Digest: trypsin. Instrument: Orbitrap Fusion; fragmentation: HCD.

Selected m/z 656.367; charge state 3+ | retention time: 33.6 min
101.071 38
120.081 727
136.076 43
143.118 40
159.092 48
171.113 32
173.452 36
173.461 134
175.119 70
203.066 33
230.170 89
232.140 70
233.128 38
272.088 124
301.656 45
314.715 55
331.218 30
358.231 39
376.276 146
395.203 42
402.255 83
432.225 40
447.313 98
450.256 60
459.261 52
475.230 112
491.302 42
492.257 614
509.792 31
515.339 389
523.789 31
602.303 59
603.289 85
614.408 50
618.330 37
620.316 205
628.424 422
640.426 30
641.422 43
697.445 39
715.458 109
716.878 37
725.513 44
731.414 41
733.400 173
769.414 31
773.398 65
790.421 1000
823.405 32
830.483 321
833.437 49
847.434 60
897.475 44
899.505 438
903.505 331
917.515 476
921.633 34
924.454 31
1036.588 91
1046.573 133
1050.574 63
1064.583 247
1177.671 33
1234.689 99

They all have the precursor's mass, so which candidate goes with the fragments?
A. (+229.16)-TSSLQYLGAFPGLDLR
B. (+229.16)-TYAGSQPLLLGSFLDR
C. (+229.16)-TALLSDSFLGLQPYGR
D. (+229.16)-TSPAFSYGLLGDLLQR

C

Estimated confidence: 0.99
Assigned peaks:
m/z 101.071: Imm-Q
m/z 120.081: Imm-F
m/z 136.076: Imm-Y
m/z 143.118: LG-CO internal
m/z 171.113: LG internal
m/z 175.119: y1
m/z 203.066: SD internal
m/z 230.170: whole tag
m/z 232.140: y2
m/z 331.218: b1
m/z 395.203: y3
m/z 402.255: b2
m/z 475.230: y4-NH3
m/z 492.257: y4
m/z 515.339: b3
m/z 603.289: y5-NH3
m/z 620.316: y5
m/z 628.424: b4
m/z 697.445: b5-H2O
m/z 715.458: b5
m/z 733.400: y6
m/z 773.398: y7-NH3
m/z 790.421: y7
m/z 830.483: b6
m/z 899.505: b7-H2O
m/z 903.505: y8
m/z 917.515: b7
m/z 1036.588: a8
m/z 1046.573: b8-H2O
m/z 1050.574: y9
m/z 1064.583: b8
m/z 1177.671: b9
m/z 1234.689: b10